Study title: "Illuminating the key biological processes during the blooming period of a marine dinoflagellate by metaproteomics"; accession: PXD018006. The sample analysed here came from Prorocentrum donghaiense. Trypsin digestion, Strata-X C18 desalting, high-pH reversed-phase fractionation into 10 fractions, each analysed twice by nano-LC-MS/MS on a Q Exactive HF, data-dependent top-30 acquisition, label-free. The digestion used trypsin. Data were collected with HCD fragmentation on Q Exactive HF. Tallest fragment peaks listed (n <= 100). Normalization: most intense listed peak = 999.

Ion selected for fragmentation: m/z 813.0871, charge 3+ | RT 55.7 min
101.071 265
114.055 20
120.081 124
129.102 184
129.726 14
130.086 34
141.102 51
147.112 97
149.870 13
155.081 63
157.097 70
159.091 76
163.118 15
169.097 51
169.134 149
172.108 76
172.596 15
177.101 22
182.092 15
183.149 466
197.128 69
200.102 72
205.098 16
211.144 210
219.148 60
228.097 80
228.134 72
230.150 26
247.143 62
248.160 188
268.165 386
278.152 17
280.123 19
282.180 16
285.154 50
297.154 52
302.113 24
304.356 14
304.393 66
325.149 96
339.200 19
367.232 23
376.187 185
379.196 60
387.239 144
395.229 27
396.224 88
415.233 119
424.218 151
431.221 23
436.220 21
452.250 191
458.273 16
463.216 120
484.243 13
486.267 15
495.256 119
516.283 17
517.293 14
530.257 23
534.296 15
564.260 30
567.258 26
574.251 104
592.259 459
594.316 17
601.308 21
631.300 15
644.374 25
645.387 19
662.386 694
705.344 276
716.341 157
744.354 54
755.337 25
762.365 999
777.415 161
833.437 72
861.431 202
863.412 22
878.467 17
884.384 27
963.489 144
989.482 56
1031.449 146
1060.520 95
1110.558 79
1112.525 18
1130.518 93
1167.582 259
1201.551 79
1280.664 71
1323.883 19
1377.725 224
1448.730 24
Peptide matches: not identified